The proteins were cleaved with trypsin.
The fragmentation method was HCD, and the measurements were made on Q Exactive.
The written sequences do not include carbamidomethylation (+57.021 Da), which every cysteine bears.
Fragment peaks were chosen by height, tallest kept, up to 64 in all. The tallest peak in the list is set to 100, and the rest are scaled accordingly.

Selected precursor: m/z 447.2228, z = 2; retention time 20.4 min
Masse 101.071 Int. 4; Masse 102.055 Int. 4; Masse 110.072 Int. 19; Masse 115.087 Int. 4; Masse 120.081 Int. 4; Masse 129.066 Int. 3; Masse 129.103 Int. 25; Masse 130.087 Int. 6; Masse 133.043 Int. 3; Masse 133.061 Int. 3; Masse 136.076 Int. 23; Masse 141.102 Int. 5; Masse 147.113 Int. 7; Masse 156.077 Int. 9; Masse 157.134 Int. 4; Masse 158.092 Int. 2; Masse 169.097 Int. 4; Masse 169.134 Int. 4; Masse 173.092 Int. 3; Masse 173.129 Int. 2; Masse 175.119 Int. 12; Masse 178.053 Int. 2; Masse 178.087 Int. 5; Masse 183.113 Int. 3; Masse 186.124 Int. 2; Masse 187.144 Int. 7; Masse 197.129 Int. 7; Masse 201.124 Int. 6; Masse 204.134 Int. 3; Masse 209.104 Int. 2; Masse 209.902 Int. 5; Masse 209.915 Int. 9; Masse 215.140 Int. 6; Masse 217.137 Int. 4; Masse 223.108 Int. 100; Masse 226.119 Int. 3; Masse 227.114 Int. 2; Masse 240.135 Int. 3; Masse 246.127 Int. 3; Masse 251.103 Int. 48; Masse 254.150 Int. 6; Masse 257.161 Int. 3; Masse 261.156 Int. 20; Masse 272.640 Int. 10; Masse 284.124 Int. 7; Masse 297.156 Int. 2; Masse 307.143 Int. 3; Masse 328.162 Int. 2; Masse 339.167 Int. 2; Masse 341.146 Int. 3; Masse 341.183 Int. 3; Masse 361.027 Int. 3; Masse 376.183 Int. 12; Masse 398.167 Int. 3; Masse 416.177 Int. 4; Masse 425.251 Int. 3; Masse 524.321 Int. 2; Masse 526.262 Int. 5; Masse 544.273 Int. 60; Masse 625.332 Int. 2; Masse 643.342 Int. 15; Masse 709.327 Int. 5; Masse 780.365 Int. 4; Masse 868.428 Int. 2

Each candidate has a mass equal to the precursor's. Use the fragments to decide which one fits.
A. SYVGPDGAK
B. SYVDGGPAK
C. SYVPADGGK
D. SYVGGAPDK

Answer: C
b and y ion matches: 5 for A, 5 for B, 8 for C and 5 for D.

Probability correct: 99%
Peak assignments:
147.113: y1
204.134: y2
261.156: y3
376.183: y4
544.273: y6
272.640: y6^2
643.342: y7
251.103: b2
129.103: y1-H2O
130.087: y1-NH3
186.124: y2-H2O
526.262: y6-H2O
625.332: y7-H2O
223.108: a2
141.102: internal PA-CO
169.097: internal PA
169.134: internal VP-CO
197.129: internal VP
284.124: internal PAD
341.146: internal PADG
398.167: internal PADGG
136.076: Y immonium